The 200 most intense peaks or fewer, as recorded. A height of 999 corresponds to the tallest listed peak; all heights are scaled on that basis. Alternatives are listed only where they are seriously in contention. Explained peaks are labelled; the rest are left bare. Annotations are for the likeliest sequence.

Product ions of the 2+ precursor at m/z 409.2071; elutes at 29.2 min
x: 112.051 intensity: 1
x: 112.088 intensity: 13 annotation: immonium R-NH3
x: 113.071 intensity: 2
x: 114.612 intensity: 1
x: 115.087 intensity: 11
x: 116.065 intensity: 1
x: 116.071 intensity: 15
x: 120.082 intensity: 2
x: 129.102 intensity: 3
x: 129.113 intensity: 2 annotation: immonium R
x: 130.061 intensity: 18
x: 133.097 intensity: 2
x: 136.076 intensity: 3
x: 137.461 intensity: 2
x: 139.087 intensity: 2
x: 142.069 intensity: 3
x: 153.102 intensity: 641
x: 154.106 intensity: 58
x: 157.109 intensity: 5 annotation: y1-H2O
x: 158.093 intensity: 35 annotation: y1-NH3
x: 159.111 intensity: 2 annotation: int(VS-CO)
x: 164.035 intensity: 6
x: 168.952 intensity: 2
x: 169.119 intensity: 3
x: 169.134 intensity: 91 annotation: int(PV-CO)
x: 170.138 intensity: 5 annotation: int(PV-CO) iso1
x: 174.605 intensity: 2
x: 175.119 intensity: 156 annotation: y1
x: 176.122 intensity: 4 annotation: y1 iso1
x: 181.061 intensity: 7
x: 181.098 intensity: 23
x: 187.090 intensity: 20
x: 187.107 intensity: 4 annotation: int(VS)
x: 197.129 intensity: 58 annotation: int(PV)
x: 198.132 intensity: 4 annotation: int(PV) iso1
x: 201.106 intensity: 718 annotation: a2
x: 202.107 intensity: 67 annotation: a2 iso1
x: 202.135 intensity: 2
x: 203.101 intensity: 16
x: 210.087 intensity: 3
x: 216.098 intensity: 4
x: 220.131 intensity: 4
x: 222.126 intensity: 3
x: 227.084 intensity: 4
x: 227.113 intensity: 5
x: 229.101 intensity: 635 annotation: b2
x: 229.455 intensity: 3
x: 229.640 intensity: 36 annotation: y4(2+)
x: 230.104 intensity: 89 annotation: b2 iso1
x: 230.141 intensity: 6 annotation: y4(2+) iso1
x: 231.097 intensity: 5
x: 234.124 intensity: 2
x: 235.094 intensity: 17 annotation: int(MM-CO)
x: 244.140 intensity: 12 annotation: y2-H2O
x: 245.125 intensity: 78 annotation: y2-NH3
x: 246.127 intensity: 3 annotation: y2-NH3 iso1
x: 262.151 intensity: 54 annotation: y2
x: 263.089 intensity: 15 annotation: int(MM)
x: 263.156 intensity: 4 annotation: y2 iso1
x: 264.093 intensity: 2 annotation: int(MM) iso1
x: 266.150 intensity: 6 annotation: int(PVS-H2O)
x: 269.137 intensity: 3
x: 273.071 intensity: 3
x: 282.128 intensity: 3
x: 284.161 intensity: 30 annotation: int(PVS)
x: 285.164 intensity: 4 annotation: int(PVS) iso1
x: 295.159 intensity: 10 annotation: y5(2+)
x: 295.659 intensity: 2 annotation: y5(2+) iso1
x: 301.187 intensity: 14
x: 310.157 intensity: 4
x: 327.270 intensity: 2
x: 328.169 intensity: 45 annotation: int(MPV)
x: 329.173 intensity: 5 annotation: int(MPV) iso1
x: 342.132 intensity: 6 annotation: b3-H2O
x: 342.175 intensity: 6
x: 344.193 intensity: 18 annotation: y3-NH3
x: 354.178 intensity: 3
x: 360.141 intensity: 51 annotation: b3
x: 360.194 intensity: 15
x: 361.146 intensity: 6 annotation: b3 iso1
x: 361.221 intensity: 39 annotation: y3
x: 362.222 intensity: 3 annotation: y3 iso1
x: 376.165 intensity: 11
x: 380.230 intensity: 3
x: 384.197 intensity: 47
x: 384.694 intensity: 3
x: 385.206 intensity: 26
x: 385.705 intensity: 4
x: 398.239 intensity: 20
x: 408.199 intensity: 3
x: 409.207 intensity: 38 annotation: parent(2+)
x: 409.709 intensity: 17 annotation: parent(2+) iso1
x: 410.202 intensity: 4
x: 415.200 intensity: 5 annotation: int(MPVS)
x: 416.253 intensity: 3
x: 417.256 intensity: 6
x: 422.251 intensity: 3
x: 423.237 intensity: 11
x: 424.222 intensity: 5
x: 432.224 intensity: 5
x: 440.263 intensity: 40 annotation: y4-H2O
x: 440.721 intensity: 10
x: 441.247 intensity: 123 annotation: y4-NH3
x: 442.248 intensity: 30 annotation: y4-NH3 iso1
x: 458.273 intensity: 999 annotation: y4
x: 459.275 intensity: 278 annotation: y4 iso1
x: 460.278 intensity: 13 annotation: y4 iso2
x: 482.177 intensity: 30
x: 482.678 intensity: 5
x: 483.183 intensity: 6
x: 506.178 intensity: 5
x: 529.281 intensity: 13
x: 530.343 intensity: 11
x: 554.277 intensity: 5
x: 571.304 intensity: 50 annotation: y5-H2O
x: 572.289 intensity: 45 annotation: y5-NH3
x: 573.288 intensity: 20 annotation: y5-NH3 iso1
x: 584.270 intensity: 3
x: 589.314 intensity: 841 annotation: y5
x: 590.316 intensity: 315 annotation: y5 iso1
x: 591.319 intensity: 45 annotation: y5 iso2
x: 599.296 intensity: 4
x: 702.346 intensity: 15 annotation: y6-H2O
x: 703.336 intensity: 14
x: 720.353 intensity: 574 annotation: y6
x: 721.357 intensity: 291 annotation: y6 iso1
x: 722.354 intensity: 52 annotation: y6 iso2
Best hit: PMMPVSR
Est. probability: 0.99
Mods: none
Formula: C34H60N10O9S2
Mass error: +1.3 ppm
Explained intensity: 84%
Backbone bonds with an ion: 6 of 6
Organism: Homo sapiens
Order taken from the database: none

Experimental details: Taxonomy: Homo sapiens. The peptide ions were fragmented by HCD.